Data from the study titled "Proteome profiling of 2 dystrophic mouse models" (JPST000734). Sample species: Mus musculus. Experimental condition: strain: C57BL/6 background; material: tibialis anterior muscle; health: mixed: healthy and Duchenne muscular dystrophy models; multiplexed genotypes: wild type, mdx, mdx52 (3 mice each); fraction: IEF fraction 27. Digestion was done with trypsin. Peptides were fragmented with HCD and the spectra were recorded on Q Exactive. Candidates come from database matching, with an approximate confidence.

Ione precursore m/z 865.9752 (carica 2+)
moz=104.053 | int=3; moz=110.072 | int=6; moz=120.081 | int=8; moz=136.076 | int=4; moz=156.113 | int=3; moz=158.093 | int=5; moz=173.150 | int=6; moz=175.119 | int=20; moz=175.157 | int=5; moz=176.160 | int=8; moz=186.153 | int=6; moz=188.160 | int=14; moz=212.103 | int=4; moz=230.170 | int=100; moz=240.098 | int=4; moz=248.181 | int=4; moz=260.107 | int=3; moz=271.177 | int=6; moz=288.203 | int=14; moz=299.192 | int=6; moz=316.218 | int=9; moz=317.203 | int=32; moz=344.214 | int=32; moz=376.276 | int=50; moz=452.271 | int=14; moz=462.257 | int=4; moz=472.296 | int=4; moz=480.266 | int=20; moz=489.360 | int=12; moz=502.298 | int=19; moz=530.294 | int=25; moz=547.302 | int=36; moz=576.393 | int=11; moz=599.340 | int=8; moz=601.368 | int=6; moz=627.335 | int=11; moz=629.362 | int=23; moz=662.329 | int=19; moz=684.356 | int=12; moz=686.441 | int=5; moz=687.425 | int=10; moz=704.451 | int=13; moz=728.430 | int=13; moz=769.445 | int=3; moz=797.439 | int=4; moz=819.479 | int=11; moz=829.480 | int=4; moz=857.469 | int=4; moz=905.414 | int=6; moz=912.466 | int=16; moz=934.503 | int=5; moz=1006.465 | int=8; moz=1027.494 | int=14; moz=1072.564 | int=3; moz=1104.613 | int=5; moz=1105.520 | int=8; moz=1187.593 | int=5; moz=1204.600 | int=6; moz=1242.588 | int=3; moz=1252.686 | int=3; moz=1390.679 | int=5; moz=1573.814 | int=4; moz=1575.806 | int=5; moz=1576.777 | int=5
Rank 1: (+229.16)-SYFGLDDQSIK(+229.16) (confidence 99%)
PTMs: a TMT 6/10/11-plex tag on the N-terminus and a TMT 6/10/11-plex tag on K11
Formula: C73[13C]8H125N15[15N]2O24
Error: +3.8 ppm
Share of listed intensity explained: 50%
Bond coverage: 10 of 10
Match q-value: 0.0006
Taxon: Mus musculus
Neutral mass: 1729.936 Da
Fragment assignments:
moz=104.053 | int=3 | ion=none; moz=110.072 | int=6 | ion=none; moz=120.081 | int=8 | ion=imm. F; moz=136.076 | int=4 | ion=imm. Y; moz=156.113 | int=3 | ion=none; moz=158.093 | int=5 | ion=none; moz=173.150 | int=6 | ion=none; moz=175.119 | int=20 | ion=none; moz=175.157 | int=5 | ion=none; moz=176.160 | int=8 | ion=none; moz=186.153 | int=6 | ion=none; moz=188.160 | int=14 | ion=none; moz=212.103 | int=4 | ion=none; moz=230.170 | int=100 | ion=whole tag; moz=240.098 | int=4 | ion=none; moz=248.181 | int=4 | ion=none; moz=260.107 | int=3 | ion=none; moz=271.177 | int=6 | ion=none; moz=288.203 | int=14 | ion=none; moz=299.192 | int=6 | ion=none; moz=316.218 | int=9 | ion=none; moz=317.203 | int=32 | ion=b1; moz=344.214 | int=32 | ion=none; moz=376.276 | int=50 | ion=y1; moz=452.271 | int=14 | ion=a2; moz=462.257 | int=4 | ion=b2-H2O; moz=472.296 | int=4 | ion=none; moz=480.266 | int=20 | ion=b2; moz=489.360 | int=12 | ion=y2; moz=502.298 | int=19 | ion=none; moz=530.294 | int=25 | ion=none; moz=547.302 | int=36 | ion=none; moz=576.393 | int=11 | ion=y3; moz=599.340 | int=8 | ion=a3; moz=601.368 | int=6 | ion=none; moz=627.335 | int=11 | ion=b3; moz=629.362 | int=23 | ion=none; moz=662.329 | int=19 | ion=none; moz=684.356 | int=12 | ion=b4; moz=686.441 | int=5 | ion=y4-H2O; moz=687.425 | int=10 | ion=y4-NH3; moz=704.451 | int=13 | ion=y4; moz=728.430 | int=13 | ion=none; moz=769.445 | int=3 | ion=a5; moz=797.439 | int=4 | ion=b5; moz=819.479 | int=11 | ion=y5; moz=829.480 | int=4 | ion=none; moz=857.469 | int=4 | ion=none; moz=905.414 | int=6 | ion=none; moz=912.466 | int=16 | ion=b6; moz=934.503 | int=5 | ion=y6; moz=1006.465 | int=8 | ion=none; moz=1027.494 | int=14 | ion=b7; moz=1072.564 | int=3 | ion=none; moz=1104.613 | int=5 | ion=y8; moz=1105.520 | int=8 | ion=none; moz=1187.593 | int=5 | ion=none; moz=1204.600 | int=6 | ion=none; moz=1242.588 | int=3 | ion=b9; moz=1252.686 | int=3 | ion=none; moz=1390.679 | int=5 | ion=none; moz=1573.814 | int=4 | ion=none; moz=1575.806 | int=5 | ion=none; moz=1576.777 | int=5 | ion=none